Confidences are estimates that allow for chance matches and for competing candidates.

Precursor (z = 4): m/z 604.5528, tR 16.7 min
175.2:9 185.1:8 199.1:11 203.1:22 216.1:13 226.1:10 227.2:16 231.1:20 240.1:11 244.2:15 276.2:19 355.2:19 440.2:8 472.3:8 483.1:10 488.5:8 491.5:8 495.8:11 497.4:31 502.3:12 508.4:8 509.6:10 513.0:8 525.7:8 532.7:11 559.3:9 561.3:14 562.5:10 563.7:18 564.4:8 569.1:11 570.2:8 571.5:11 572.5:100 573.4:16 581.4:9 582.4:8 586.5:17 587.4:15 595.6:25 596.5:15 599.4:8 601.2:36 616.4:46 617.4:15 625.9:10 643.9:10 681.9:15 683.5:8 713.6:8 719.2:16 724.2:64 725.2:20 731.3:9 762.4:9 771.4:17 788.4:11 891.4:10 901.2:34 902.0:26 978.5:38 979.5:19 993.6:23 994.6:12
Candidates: {"NEENGAPEKPVEKPHEKPETR": 0.99}
Modified residues: none; Chemical formula: C102H163N31O37; Calculated monoisotopic mass: 2414.1826 Da; Precursor mass error: -0.2 ppm; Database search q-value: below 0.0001; Protein: La-related protein 4 (Larp4, Q8BWW4); Residues: 646-666; Protein's organism: Mus musculus; Precursor neutral mass: 2414.182 Da; Residues the ladder does not order: N1-E2, E3-N4, G5-A6, P7-K9, P10-V11, E12-K13, P14-K17, P18-E19
Annotated peaks:
y1	175.2
a2	216.1
b2-H2O	226.1
b2-NH3	227.2
b2	244.2
y2	276.2
b3-H2O	355.2
y8^2+	497.4
y4	502.3
y15^3+	601.2
y10^2+	625.9
y17^3+	643.9
y12^2+	724.2
y15^2+	901.2
y8	993.6
y8 iso1	994.6

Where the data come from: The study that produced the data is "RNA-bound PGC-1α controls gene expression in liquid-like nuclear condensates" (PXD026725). The sample derives from Mus musculus. Digestion enzyme: trypsin. Fragment m/z values are accurate only to about 0.5.